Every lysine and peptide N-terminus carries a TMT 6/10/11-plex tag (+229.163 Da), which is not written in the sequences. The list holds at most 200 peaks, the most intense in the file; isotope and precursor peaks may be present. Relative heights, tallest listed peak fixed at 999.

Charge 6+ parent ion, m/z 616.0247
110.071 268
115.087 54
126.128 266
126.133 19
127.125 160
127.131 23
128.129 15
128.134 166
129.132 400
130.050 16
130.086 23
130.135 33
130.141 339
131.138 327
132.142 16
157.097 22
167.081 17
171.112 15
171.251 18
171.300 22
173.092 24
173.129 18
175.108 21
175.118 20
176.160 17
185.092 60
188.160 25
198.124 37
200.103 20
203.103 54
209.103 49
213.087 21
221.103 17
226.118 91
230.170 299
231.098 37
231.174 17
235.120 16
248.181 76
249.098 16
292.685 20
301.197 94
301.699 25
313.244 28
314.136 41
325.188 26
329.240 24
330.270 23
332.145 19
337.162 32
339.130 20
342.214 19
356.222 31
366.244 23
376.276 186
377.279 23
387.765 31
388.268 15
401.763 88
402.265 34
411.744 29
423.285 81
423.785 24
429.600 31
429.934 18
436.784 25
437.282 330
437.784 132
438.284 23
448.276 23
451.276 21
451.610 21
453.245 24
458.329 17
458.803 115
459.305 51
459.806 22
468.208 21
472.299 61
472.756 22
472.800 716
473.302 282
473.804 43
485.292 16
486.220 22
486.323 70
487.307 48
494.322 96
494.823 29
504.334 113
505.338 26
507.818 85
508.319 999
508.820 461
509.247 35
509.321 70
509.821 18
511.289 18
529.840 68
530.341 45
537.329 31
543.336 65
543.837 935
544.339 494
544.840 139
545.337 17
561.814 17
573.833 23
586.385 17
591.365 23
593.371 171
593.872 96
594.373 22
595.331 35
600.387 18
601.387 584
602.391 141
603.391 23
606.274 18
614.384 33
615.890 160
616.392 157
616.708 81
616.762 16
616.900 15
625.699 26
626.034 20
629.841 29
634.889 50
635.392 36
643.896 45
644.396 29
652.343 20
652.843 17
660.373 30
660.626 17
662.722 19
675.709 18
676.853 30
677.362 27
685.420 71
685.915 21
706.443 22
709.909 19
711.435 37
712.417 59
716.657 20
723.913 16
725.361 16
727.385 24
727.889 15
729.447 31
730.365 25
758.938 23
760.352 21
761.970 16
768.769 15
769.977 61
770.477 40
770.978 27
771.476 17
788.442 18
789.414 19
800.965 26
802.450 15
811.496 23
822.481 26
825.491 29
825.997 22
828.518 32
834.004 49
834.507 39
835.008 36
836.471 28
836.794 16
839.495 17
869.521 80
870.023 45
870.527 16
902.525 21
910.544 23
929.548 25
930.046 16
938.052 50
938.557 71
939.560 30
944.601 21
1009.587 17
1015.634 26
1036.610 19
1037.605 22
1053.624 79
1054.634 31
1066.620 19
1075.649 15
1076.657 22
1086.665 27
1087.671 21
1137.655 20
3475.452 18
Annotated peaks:
| m/z | ion |
|---|---|
| 376.276 | y1 +K |
| 504.334 | y2 +Q |
| 601.387 | y3 +P |
| 301.197 | y3 2+ |
| 729.447 | y4 +Q |
| 828.518 | y5 +V |
| 1053.624 | y7 +PQ |
| 769.977 | y10 2+ +GAK |
| 834.004 | y11 2+ +Q |
| 869.521 | y12 2+ +A |
| 938.052 | y13 2+ +H |
| 625.699 | y13 3+ |
| 1037.605 | y15 2+ +AQ |
| 768.769 | y17 3+ +ET |
| 802.450 | y18 3+ +T |
| 366.244 | b3 2+ +KSG |
| 401.763 | b4 2+ +A |
| 437.282 | b5 2+ +A |
| 944.601 | b6 +A |
| 472.800 | b6 2+ |
| 1015.634 | b7 +A |
| 508.319 | b7 2+ |
| 1086.665 | b8 +A |
| 543.837 | b8 2+ |
| 593.371 | b9 2+ +V |
| 643.896 | b10 2+ +T |
| 758.938 | b12 2+ +TE |
| 675.709 | b17 3+ |
| 486.323 | y2-H2O |
| 487.307 | y2-NH3 |
| 292.685 | y3-NH3 2+ |
| 711.435 | y4-H2O |
| 712.417 | y4-NH3 |
| 825.491 | y11-NH3 2+ |
| 634.889 | b10-H2O 2+ |
| 685.420 | b11-H2O 2+ |
| 836.471 | b14-NH3 2+ |
| 171.112 | AV internal |
| 173.092 | TA internal |
| 175.108 | TT-CO internal |
| 185.092 | TT-H2O internal |
| 198.124 | PQ-CO internal |
| 200.103 | AQ internal |
| 203.103 | TT internal |
| 209.103 | HA internal |
| 213.087 | TE-H2O internal |
| 226.118 | PQ internal |
| 231.098 | TE internal |
| 314.136 | TTE-H2O internal |
| 325.188 | PQV internal |
| 332.145 | TTE internal |
| 337.162 | AQH internal |
| 453.245 | PQVQ internal |
| 614.384 | QGAK internal |
| 110.071 | imm H |
| 230.170 | cleaved tag |
| 126.128 | reporter ion |
| 126.133 | reporter ion |
| 127.125 | reporter ion |
| 127.131 | reporter ion |
| 128.129 | reporter ion |
| 128.134 | reporter ion |
| 129.132 | reporter ion |
| 130.135 | reporter ion |
| 130.141 | reporter ion |
| 131.138 | reporter ion |
| 132.142 | reporter ion M+1 |
| 231.174 | cleaved tag M+1 |
| 301.699 | y3 2+ M+1 |
| 377.279 | y1 M+1 |
| 402.265 | b4 2+ M+1 |
| 437.784 | b5 2+ M+1 |
| 438.284 | b5 2+ M+2 |
| 473.302 | b6 2+ M+1 |
| 473.804 | b6 2+ M+2 |
| 505.338 | y2 M+1 |
| 508.820 | b7 2+ M+1 |
| 509.321 | b7 2+ M+2 |
| 509.821 | b7 2+ M+3 |
| 544.339 | b8 2+ M+1 |
| 544.840 | b8 2+ M+2 |
| 545.337 | b8 2+ M+3 |
| 593.872 | b9 2+ M+1 |
| 594.373 | b9 2+ M+2 |
| 602.391 | y3 M+1 |
| 603.391 | y3 M+2 |
| 626.034 | y13 3+ M+1 |
| 635.392 | b10-H2O 2+ M+1 |
| 644.396 | b10 2+ M+1 |
| 770.477 | y10 2+ M+1 |
| 770.978 | y10 2+ M+2 |
| 771.476 | y10 2+ M+3 |
| 825.997 | y11-NH3 2+ M+1 |
| 834.507 | y11 2+ M+1 |
| 835.008 | y11 2+ M+2 |
| 870.023 | y12 2+ M+1 |
| 870.527 | y12 2+ M+2 |
| 938.557 | y13 2+ M+1 |
| 1054.634 | y7 M+1 |
| 1087.671 | b8 M+1 |
Top hit: KSGAAAAAVTTETAQHAQGAKPQVQPQK
Match confidence: 99%
Calculated monoisotopic mass: 3690.0988 Da
Cleavages seen: 21 of 27
Source protein: Ferrochelatase, mitochondrial (FECH, P22830)
Measured neutral mass: 3690.105 Da
Order not fixed by the main ion series: K1-G3, A14-Q15, G19-K21, P22-Q23

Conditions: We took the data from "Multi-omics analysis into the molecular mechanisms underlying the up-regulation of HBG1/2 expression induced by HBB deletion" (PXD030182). The sample was sourced from Homo sapiens. Protein digestion was performed with trypsin. Run on LTQ Orbitrap, fragmented with HCD.